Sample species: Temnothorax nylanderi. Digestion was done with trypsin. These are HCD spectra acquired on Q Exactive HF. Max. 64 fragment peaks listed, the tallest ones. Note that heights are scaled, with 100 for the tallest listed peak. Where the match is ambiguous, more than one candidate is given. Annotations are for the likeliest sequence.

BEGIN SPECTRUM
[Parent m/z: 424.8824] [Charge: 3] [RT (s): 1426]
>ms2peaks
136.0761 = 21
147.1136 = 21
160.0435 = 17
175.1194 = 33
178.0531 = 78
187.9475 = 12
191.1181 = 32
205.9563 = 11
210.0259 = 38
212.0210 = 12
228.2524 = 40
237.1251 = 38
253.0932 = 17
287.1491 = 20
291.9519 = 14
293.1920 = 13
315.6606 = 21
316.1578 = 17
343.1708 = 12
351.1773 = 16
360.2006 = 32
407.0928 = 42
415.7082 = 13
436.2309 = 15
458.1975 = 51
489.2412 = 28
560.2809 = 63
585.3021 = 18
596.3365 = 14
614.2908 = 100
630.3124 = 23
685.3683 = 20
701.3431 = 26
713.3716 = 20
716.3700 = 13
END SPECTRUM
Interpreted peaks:
175.12	y1 +R
360.20	y3 +AN
489.24	y4 +E
560.28	y5 +A
716.37	y7 +GV
343.17	b3 +RDA
458.20	b4 +D
614.29	b6 +VG
Best hit: RDADVGVAEANR, 99%
Modified residues: none; Error: +2.8 ppm; Bonds covered: 8 of 11; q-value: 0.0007; Observed mass: 1271.625 Da